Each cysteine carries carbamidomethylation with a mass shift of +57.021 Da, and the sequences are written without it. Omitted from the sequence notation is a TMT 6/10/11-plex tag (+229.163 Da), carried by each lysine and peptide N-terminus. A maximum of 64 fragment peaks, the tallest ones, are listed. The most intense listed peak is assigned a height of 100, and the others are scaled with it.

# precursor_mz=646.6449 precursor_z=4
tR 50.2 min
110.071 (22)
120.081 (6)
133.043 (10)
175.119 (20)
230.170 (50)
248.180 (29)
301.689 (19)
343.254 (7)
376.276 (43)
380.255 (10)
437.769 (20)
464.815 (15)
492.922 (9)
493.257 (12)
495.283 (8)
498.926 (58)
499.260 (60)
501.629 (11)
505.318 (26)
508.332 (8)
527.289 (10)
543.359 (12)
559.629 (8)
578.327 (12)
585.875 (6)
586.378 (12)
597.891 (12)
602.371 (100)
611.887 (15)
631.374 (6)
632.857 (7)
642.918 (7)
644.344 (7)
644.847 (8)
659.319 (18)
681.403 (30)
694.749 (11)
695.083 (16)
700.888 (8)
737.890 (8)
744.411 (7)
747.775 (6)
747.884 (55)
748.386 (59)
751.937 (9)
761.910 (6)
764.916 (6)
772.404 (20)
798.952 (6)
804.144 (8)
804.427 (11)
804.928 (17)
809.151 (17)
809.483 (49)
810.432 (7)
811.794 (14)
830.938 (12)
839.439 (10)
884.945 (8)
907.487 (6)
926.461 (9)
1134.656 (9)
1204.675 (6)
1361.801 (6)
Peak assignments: [(175.119, "y1"), (631.374, "y5"), (907.487, "y7"), (1361.801, "y9"), (681.403, "y9++"), (747.775, "y15+++"), (343.254, "b1"), (543.359, "b6++"), (611.887, "b7++"), (694.749, "b12+++"), (110.071, "imm(H)"), (120.081, "imm(F)"), (230.170, "whole tag"), (695.083, "b12+++ iso1")]
Top hit: LANLSKHPKFEEILTR - fairly high
Modifications: only the fixed ones
Calculated monoisotopic mass: 2582.5517 Da
Precursor error: -0.5 ppm
Observed mass: 2582.550 Da

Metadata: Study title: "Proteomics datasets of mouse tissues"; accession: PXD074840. The sample was prepared from Mus musculus. The sample: strain: C57BL/6N; sex: male and female mixed in TMT set. Protein cleavage by trypsin. Fragmentation by HCD; spectra measured on Orbitrap Exploris 240.